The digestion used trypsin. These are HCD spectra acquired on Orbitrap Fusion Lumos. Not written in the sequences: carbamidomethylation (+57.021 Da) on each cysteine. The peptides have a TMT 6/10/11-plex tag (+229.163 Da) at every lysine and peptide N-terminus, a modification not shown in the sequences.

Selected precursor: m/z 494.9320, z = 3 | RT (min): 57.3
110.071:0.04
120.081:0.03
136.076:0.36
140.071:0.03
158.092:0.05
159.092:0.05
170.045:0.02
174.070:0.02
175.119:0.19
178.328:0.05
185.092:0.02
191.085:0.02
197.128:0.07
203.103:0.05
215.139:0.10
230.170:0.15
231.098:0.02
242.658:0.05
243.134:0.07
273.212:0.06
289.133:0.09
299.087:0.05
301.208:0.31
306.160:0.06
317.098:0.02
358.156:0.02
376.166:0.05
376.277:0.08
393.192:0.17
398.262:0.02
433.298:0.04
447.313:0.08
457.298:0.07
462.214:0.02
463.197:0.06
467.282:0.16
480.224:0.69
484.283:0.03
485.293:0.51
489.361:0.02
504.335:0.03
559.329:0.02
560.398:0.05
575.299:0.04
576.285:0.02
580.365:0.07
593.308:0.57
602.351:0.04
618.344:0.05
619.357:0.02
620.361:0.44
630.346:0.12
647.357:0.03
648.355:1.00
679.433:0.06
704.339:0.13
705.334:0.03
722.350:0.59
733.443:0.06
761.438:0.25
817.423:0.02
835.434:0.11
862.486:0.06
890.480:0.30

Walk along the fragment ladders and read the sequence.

Precursor record: m/z 494.9320 | charge 3+ | neutral mass 1481.774 Da.

y series, C-terminal end first, starting from the mass of water plus a proton (19.018):
y1 175.119: +156.101 = R
y2 306.160: +131.041 = M
y3 393.192: +87.032 = S
y4 480.224: +87.032 = S
y5 593.308: +113.084 = L/I
y6 722.350: +129.042 = E
y7 835.434: +113.084 = L/I
Gap between the last y ion and the whole peptide (MH+): 647.35 = an unread stretch

The b series is read from the N-terminus and starts from a proton (1.007):
b1 301.208: +300.201 = A with the terminal +229.16
b2 398.262: +97.054 = P
b3 485.293: +87.031 = S
b4 648.355: +163.062 = Y
b5 761.438: +113.083 = L/I
b6 890.480: +129.042 = E

The matched peptide is APSYLEISSMR, calculated mass 1481.775 Da. The ladders do not distinguish L from I.

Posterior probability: 0.99
Marked peaks: {"y1": 175.119, "y2": 306.160, "y3": 393.192, "y4": 480.224, "y5": 593.308, "y6": 722.350, "y7": 835.434, "b1": 301.208, "b2": 398.262, "b3": 485.293, "b4": 648.355, "b5": 761.438, "b6": 890.480, "y1-NH3": 158.092, "y2-NH3": 289.133, "y3-NH3": 376.166, "y4-H2O": 462.214, "y4-NH3": 463.197, "y5-H2O": 575.299, "y5-NH3": 576.285, "y6-H2O": 704.339, "y7-H2O": 817.423, "b3-H2O": 467.282, "b4-H2O": 630.346, "a1": 273.212, "a3": 457.298, "a4": 620.361, "a5": 733.443, "a6": 862.486, "internal PS": 185.092, "internal LE-CO": 215.139, "internal LE": 243.134, "Y immonium": 136.076, "whole tag": 230.170}